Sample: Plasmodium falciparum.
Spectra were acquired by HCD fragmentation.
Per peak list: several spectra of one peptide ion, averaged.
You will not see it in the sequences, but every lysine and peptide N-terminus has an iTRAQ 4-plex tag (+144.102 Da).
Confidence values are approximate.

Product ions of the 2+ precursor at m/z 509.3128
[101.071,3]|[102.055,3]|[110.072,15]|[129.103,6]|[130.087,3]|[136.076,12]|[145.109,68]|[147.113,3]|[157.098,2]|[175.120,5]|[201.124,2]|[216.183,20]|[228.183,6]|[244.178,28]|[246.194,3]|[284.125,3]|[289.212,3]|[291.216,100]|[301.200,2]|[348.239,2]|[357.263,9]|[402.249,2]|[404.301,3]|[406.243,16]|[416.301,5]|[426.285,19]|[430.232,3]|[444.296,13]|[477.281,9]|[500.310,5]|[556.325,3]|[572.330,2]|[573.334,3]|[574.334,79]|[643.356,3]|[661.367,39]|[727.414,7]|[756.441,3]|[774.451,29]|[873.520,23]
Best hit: VLSPADK, high, 99%
Modifications: only the fixed ones | Chemical formula: C40[13C]6H80N10[15N]2O13 | Matched intensity: 82% | Order taken from the database: none
Fragment ions:
[101.071,3] ?|[102.055,3] ?|[110.072,15] ?|[129.103,6] ?|[130.087,3] ?|[136.076,12] ?|[145.109,68] intact tag|[147.113,3] ?|[157.098,2] ?|[175.120,5] ?|[201.124,2] int. LS|[216.183,20] a1|[228.183,6] ?|[244.178,28] b1|[246.194,3] ?|[284.125,3] int. PAD|[289.212,3] ?|[291.216,100] y1|[301.200,2] ?|[348.239,2] ?|[357.263,9] b2|[402.249,2] ?|[404.301,3] ?|[406.243,16] y2|[416.301,5] a3|[426.285,19] b3-H2O|[430.232,3] ?|[444.296,13] b3|[477.281,9] y3|[500.310,5] prec-H2O^2+|[556.325,3] y4-H2O|[572.330,2] ?|[573.334,3] ?|[574.334,79] y4|[643.356,3] y5-H2O|[661.367,39] y5|[727.414,7] b6|[756.441,3] y6-H2O|[774.451,29] y6|[873.520,23] ?